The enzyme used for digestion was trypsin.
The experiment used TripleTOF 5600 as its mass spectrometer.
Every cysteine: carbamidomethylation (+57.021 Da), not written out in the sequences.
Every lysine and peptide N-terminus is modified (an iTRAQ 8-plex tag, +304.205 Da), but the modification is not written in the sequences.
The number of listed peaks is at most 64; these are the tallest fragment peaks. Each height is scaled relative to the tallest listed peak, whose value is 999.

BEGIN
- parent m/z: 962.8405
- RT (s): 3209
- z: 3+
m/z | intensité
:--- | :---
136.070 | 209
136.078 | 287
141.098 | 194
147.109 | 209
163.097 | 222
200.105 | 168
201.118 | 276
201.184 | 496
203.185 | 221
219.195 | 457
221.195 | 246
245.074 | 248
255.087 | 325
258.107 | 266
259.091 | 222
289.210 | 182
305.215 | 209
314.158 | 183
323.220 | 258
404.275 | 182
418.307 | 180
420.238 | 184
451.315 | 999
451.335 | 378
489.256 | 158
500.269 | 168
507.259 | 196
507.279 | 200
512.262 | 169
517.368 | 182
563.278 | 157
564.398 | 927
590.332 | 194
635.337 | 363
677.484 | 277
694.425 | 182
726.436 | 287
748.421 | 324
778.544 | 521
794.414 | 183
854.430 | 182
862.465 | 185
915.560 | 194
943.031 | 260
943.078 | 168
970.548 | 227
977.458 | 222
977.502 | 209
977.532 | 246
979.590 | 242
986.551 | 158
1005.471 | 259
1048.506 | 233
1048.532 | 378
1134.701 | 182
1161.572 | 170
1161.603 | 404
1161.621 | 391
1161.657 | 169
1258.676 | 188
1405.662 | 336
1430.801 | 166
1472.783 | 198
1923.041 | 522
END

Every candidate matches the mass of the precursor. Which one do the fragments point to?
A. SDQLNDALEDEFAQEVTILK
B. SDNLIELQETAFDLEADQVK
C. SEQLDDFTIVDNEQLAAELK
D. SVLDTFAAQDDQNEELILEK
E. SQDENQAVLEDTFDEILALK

SDQLNDALEDEFAQEVTILK, labeled A. Matching b and y ions: 13 for A, 2 for B, 2 for C, 1 for D and 3 for E.

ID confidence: near certain, 99%
What each peak is: 451.315 [y1], 564.398 [y2], 778.544 [y4], 1161.603 [b8], 1048.532 [b7], 635.337 [b3], 1405.662 [b10], 748.421 [b4], 677.484 [y3], 305.215 [whole tag], 977.502 [b6], 507.279 [b2], 862.465 [b5], 1134.701 [y7], 489.256 [b2-H2O]